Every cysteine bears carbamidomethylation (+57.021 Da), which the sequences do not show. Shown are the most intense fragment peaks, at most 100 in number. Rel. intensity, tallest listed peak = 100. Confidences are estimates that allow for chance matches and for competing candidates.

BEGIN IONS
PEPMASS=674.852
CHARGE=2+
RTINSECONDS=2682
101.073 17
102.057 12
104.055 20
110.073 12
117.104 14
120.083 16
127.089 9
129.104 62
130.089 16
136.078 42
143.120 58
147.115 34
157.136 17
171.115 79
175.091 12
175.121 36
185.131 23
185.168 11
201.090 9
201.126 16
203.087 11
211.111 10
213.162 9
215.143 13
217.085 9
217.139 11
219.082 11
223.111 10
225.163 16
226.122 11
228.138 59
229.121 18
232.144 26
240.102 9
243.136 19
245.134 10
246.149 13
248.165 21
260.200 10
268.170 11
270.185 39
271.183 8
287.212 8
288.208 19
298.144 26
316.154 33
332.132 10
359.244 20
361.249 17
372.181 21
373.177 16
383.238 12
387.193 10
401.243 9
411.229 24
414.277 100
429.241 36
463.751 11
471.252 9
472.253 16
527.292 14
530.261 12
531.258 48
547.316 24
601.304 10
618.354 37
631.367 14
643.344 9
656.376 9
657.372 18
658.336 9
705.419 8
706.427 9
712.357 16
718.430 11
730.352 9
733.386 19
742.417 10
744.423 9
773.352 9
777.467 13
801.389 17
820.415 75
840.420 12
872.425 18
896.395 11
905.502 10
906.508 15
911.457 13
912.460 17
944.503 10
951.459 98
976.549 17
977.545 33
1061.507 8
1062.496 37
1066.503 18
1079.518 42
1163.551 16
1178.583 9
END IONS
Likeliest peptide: GLVQMSDAGELTK
Certainty: almost certain, 99%
Lower-ranked matches: none found
Formula: C56H97N15O21S
Calculated monoisotopic mass: 1347.6704 Da
Intensity explained: 37%
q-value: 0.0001
From protein: Aspartyl/glutamyl-tRNA(Asn/Gln) amidotransferase subunit B (gatB, A0A1D2LXJ6)
Protein positions: 409-421
Species: Brochothrix thermosphacta
Neutral mass: 1347.689 Da
Annotated peaks: imm Q (101.073), imm E (102.057), imm M (104.055), y1-H2O (129.104), y1-NH3 (130.089), a2 (143.120), y1 (147.115), b2 (171.115), y2 (248.165), b3 (270.185), y3 (361.249), y10-H2O^2+ (531.258), y5 (547.316), y6 (618.354), y7 (733.386), y8 (820.415), y9 (951.459), y10-H2O (1061.507), y10-NH3 (1062.496), y10 (1079.518), y11 (1178.583)
Probable second peptide in the scan: ANKTDLVNSVAEATELSKK (3+), giving b5 (530.261), b7 (742.417), y8 (905.502), y9 (976.549)

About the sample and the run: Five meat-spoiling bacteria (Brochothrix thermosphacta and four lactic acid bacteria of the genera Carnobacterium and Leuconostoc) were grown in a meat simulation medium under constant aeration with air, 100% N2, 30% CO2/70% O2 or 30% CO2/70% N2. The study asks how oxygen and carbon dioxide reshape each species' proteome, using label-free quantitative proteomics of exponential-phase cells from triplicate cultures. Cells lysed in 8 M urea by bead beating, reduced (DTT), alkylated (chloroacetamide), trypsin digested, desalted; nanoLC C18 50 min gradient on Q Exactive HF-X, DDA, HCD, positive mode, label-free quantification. Sample details: material: bacterial cells; medium: meat simulation medium; time: exponential growth phase. The digest was prepared with trypsin. Fragmentation by HCD; spectra measured on Q Exactive HF-X.